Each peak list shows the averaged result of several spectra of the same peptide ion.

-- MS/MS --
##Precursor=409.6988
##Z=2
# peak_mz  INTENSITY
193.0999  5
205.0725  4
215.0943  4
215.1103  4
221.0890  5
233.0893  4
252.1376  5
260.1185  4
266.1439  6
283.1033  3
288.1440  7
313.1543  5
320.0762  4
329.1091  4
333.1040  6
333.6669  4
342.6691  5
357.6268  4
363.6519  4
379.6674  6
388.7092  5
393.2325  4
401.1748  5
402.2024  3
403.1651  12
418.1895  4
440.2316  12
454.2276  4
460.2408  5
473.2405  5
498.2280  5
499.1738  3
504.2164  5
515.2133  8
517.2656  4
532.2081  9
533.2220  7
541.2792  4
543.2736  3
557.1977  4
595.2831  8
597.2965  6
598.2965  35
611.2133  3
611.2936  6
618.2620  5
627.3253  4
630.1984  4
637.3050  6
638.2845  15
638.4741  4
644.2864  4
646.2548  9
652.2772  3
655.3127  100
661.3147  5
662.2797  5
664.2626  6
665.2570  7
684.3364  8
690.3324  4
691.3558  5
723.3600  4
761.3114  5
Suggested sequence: YGGTQHR [0.99]
Formula: C34H51N13O11; Monoisotopic mass: 817.3831 Da; Share of listed intensity explained: 39%; Stretches of unproven order: Q5-R7
Assignments: 221.0890 [b2]; 401.1748 [prec-NH3 2+]; 440.2316 [y3]; 541.2792 [y4]; 598.2965 [y5]; 637.3050 [y6-H2O]; 638.2845 [y6-NH3]; 655.3127 [y6]

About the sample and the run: Sample organism: Zea mays. The method of fragmentation was CID.